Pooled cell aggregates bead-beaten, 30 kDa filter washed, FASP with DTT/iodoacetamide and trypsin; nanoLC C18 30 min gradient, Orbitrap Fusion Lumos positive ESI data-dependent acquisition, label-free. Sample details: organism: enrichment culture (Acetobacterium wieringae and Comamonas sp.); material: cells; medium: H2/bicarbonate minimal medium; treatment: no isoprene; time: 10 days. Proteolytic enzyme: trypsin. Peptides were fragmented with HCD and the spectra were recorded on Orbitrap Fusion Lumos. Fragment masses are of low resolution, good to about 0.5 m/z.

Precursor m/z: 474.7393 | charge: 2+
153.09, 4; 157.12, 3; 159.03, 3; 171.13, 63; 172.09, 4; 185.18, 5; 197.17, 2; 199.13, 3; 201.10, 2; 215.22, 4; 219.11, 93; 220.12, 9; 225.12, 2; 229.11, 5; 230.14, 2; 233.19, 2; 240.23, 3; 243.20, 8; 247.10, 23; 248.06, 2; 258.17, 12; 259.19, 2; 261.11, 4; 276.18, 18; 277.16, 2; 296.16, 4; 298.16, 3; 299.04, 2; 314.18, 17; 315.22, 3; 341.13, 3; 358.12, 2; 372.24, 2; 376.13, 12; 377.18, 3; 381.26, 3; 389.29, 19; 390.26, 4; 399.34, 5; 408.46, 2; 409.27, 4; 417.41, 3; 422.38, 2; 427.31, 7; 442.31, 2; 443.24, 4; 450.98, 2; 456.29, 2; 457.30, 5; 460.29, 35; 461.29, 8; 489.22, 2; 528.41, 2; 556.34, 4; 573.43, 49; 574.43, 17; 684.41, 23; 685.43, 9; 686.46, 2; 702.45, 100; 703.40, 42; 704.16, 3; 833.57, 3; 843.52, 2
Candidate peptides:
1. DMELALEK [confident]
Chemical formula: C40H69N9O15S
Calculated monoisotopic mass: 947.4634 Da
Precursor mass error: +0.7 ppm
Share of listed intensity explained: 69%
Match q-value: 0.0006
Measured neutral mass: 947.464 Da
Residues whose order the peaks leave open: E7-K8
Fragment ions:
219.11: a2
229.11: b2-H2O
247.10: b2
258.17: y2-H2O
276.18: y2
358.12: b3-H2O
372.24: y3-NH3
376.13: b3
377.18: b3 M+1
389.29: y3
390.26: y3 M+1
442.31: y4-H2O
443.24: y4-NH3
460.29: y4
461.29: y4 M+1
489.22: b4
556.34: y5-NH3
573.43: y5
574.43: y5 M+1
684.41: y6-H2O
702.45: y6
703.40: y6 M+1
833.57: y7